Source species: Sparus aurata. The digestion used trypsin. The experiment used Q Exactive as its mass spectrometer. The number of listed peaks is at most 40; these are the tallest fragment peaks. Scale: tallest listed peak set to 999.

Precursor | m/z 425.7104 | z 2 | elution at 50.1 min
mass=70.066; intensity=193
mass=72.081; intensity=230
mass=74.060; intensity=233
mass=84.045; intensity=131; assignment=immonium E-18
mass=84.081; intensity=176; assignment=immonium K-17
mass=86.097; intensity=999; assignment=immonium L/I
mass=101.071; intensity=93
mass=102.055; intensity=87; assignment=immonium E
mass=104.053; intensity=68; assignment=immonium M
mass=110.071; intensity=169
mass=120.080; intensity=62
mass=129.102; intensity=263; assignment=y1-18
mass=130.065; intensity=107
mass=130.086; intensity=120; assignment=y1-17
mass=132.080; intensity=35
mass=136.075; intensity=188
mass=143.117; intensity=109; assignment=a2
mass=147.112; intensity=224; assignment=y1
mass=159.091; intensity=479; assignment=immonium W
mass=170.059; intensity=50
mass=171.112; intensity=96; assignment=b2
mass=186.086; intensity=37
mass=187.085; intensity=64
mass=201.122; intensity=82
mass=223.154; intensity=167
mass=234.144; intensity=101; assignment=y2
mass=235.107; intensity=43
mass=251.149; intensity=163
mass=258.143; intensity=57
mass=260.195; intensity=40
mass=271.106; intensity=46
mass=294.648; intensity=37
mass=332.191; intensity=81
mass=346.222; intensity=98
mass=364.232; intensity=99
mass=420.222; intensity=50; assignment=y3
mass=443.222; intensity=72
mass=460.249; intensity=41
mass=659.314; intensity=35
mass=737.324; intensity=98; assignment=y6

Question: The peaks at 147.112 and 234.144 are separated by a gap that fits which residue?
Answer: Gap of 87.032 observed, consistent with residue mass 87.032 for serine (S).

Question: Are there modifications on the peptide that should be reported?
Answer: None.

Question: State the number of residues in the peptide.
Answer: 7 amino acid residues.

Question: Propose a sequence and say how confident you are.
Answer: LGEMWSK - secure, 99%

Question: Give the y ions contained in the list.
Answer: y1, y2, y3 and y6.